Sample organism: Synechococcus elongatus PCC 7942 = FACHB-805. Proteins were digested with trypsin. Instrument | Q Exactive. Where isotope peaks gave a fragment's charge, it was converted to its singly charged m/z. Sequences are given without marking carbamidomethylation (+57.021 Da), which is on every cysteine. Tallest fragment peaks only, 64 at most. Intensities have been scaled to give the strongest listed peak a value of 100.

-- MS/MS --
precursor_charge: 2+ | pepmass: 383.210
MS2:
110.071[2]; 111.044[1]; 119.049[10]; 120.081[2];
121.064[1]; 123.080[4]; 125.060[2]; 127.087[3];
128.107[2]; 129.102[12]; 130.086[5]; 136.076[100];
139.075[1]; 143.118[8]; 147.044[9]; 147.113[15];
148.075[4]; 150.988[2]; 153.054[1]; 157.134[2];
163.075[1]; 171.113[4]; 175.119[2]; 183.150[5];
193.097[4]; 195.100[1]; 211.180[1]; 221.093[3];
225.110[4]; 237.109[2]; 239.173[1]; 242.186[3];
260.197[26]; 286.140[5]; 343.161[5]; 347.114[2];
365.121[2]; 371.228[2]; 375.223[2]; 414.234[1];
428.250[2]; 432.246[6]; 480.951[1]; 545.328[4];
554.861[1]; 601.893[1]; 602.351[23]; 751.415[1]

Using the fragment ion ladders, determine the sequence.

Neutral mass 764.405 Da (precursor m/z 383.210, 2+).

From a start of water plus a proton (19.018), the y ions read from the C-terminal end:
y1 147.113: +128.095 = K
y2 260.197: +113.084 = L/I
y3 375.223: +115.026 = D
y4 432.246: +57.023 = G
y5 545.328: +113.082 = L/I
y6 602.351: +57.023 = G
Between the last y ion and the whole peptide (MH+): 163.06 = Y

Result: YGIGDLK, 764.407 Da (calculated). These steps cannot tell L from I.

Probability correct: 0.99
Peak identities:
129.102 → y1-H2O
130.086 → y1-NH3
136.076 → Y immonium
143.118 → GI-CO internal
147.113 → y1
171.113 → GI internal
193.097 → a2
221.093 → b2
242.186 → y2-H2O
260.197 → y2
286.140 → IGD internal
343.161 → GIGD internal
375.223 → y3
414.234 → y4-H2O
432.246 → y4
545.328 → y5
602.351 → y6